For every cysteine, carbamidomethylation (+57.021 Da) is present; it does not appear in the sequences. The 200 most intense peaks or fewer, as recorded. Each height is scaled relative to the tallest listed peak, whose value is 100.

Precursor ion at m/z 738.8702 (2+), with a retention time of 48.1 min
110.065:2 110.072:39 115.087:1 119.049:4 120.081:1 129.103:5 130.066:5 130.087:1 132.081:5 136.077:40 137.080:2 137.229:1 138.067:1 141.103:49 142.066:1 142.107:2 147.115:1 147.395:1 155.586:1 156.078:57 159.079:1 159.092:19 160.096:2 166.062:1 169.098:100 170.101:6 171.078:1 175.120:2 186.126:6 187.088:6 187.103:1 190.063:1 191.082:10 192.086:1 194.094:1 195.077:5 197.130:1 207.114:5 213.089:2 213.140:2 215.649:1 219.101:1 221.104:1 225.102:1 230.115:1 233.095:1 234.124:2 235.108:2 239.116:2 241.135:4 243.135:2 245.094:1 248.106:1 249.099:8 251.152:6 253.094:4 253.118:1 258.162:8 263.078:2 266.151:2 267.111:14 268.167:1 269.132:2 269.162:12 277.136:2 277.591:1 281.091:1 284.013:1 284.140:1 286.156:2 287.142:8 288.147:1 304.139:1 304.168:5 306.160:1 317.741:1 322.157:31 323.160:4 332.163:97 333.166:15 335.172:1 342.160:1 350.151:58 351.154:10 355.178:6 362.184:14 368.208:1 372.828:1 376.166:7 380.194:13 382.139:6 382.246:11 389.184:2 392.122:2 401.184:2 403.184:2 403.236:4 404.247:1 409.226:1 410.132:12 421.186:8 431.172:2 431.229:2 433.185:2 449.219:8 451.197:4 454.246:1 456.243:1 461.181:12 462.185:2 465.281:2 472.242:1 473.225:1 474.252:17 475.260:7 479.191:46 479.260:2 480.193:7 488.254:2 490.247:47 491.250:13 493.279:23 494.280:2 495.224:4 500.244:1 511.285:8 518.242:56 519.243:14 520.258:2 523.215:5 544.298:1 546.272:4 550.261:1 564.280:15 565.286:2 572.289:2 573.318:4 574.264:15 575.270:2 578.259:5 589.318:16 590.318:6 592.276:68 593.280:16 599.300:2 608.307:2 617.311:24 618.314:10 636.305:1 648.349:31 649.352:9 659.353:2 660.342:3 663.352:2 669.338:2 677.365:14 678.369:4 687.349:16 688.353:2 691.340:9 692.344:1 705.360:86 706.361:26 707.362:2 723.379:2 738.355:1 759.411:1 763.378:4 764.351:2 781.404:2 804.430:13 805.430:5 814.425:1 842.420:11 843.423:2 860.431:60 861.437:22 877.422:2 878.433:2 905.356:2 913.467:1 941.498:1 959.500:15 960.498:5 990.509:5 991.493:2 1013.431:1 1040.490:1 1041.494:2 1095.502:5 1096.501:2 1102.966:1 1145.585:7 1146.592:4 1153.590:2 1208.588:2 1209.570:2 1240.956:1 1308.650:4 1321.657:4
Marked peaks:
y1: 156.078
y2: 269.162
y3: 382.246
y4: 511.285
y5: 648.349
y6: 763.378
y7: 860.431
y8: 959.500
y9: 1145.585
y10: 1308.650
b2: 169.098
b3: 332.163
b4: 518.242
b5: 617.311
b9: 1095.502
b10: 1208.588
b11: 1321.657
y1-18: 138.067
y2-18: 251.152
y4-18: 493.279
y7-18: 842.420
y8-18: 941.498
b5-18: 599.300
a2: 141.103
a3: 304.168
a4: 490.247
a5: 589.318
int VP: 197.130
int AY-28: 207.114
int PD: 213.089
int DH-28: 225.102
int AY: 235.108
int HE-28: 239.116
int EI: 243.135
int HE-18: 249.099
int DH: 253.094
int WV-28: 258.162
int HE: 267.111
int WV: 286.156
int YW-28: 322.157
int YW: 350.151
int HEI-18: 362.184
int HEI: 380.194
int DHE: 382.139
int AYW: 421.186
int YWV: 449.219
int PDHE: 479.191
int DHEI: 495.224
int AYWV: 520.258
int YWVP: 546.272
int PDHEI: 592.276
int PDHEIL: 705.360
imm H: 110.072
imm Y: 136.077
imm W: 159.092
imm Y 13C: 137.080
a2 13C: 142.107
imm W 13C: 160.096
b2 13C: 170.101
int YW-28 13C: 323.160
b3 13C: 333.166
int YW 13C: 351.154
int PDHE 13C: 480.193
a4 13C: 491.250
y4-18 13C: 494.280
b4 13C: 519.243
a5 13C: 590.318
int PDHEI 13C: 593.280
b5 13C: 618.314
y5 13C: 649.352
int PDHEIL 13C: 706.361
int PDHEIL 13C2: 707.362
y7-18 13C: 843.423
y7 13C: 861.437
y8 13C: 960.498
b9 13C: 1096.501
y9 13C: 1146.592
Plausible peptides:
1. PAYWVPDHEILH (confident)
Explained intensity: 78%
Source protein: Zinc finger FYVE domain-containing protein 1 (ZFYVE1, Q9HBF4)
Taxon: Homo sapiens
Observed mass: 1475.726 Da
Residues the ladder does not order: P1-A2

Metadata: The sample was sourced from Homo sapiens. Spectra were acquired by HCD fragmentation.